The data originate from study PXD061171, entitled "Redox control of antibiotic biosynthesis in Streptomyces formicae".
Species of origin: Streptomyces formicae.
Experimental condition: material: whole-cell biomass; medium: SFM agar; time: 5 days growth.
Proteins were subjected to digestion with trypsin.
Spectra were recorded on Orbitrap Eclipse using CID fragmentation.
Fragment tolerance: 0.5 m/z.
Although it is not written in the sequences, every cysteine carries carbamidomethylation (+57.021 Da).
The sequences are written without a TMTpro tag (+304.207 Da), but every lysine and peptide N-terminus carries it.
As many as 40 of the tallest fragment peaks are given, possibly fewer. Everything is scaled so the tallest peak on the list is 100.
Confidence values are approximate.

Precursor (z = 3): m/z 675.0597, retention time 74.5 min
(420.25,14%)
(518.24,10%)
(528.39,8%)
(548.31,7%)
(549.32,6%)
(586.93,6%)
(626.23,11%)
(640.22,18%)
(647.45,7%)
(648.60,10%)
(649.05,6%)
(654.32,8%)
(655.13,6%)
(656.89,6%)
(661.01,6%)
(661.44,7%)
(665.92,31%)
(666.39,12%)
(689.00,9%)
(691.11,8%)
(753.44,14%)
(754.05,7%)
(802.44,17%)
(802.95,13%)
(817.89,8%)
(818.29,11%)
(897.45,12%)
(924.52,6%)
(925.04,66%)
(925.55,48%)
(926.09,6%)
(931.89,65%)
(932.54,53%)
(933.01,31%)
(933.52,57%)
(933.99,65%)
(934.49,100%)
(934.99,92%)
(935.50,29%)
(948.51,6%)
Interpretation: DQIVALKEEVDR (prob. 0.90)
PTMs: only the fixed ones | Molecular formula: C76[13C]14H153N19[15N]4O28 | Calculated mass: 2022.1607 Da | Share of listed intensity explained: 18% | From protein: AAA ATPase forming ring-shaped complexes (arc, A0A291Q4L0) | Protein positions: 79-90 | Protein's organism: Streptomyces formicae | Stretches of unproven order: V4-K7, V10-D11
Marked peaks: 420.25 b1 | 518.24 y4 | 548.31 b2 | 647.45 y5 | 661.44 b3 | 689.00 b7(2+) | 753.44 b8(2+) | 802.44 y11(2+) | 818.29 b9(2+) | 925.04 b11(2+)